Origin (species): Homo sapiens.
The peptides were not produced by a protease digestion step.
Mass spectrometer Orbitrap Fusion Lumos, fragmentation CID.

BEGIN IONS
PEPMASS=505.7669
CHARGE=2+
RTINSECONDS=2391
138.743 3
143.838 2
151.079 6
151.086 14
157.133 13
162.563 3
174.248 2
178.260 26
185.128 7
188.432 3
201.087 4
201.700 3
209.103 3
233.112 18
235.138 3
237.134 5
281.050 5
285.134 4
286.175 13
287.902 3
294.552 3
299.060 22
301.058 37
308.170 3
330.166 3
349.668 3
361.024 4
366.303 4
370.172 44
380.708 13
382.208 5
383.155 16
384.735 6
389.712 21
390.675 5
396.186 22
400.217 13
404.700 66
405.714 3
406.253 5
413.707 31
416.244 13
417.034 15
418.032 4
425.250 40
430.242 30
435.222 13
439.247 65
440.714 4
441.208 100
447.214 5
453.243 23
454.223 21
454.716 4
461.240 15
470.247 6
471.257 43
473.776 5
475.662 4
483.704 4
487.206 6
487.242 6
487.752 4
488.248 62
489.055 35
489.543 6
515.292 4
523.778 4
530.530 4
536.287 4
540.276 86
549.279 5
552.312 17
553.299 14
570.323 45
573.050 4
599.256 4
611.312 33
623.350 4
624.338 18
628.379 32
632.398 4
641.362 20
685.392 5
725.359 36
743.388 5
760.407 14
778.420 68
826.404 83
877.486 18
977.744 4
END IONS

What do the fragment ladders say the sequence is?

The precursor at m/z 505.7669, charge 2+, has a neutral mass of 1009.519 Da.

The y series is read from the C-terminus and starts from water plus a proton (19.018):
y2 233.112: +214.094 = a gap that may be D + V (this step gives no order)
y3 370.172: +137.060 = H
y4 441.208: +71.036 = A
y5 540.276: +99.068 = V
y6 611.312: +71.036 = A
y7 725.359: +114.047 = N
y8 826.404: +101.045 = T
Whole peptide (MH+) minus the last y ion: 184.12 = a gap that may be A + L/I (this step gives no order)

The b ladder begins at 1.007 (a proton) and is read from the N-terminus:
b2 185.128: +184.121 = a gap that may be A + L/I (this step gives no order)
b3 286.175: +101.047 = T
b4 400.217: +114.042 = N
b5 471.257: +71.040 = A
b6 570.323: +99.066 = V
b7 641.362: +71.039 = A
b8 778.420: +137.058 = H
b9 877.486: +99.066 = V
From the final b ion to the whole peptide (MH+ minus water): 115.03 = D

The steps fix [gap 184.121]TNAVAHVD, where a mass stands for residues that they leave open.

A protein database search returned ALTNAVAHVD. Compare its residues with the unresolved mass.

184.121 = AL (calculated 184.121)
Calculated mass 1009.519 Da; observed 1009.519 Da.

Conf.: 0.99
Ion assignments:
  157.133 a2
  185.128 b2
  209.103 AH internal
  233.112 y2
  237.134 HV internal
  286.175 b3
  308.170 VAH internal
  370.172 y3
  380.708 b8-H2O²⁺
  382.208 b4-H2O
  389.712 b8²⁺
  400.217 b4
  404.700 y8-H2O²⁺
  413.707 y8²⁺
  430.242 b9-H2O²⁺
  439.247 b9²⁺
  441.208 y4
  453.243 b5-H2O
  461.240 y9-H2O²⁺
  470.247 y9²⁺
  471.257 b5
  540.276 y5
  552.312 b6-H2O
  553.299 b6-NH3
  570.323 b6
  611.312 y6
  623.350 b7-H2O
  624.338 b7-NH3
  641.362 b7
  725.359 y7
  760.407 b8-H2O
  778.420 b8
  826.404 y8
  877.486 b9